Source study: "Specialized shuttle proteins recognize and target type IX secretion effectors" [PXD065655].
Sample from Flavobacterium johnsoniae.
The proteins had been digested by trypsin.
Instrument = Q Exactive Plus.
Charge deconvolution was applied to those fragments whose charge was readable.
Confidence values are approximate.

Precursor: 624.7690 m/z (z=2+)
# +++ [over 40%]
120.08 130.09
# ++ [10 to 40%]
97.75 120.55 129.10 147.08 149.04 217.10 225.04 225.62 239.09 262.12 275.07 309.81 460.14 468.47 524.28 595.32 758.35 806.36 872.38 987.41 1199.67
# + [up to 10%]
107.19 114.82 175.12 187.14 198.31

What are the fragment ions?
y1 +R = 175.12 | y4 +SYV = 524.28 | y5 +A = 595.32 | y6 +M[+31.9898] = 758.35 | b2 +FN = 262.12 | immonium F = 120.08

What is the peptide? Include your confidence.
FNDNM[+31.9898]ASYVR
Match probability: 0.90
Other candidates: none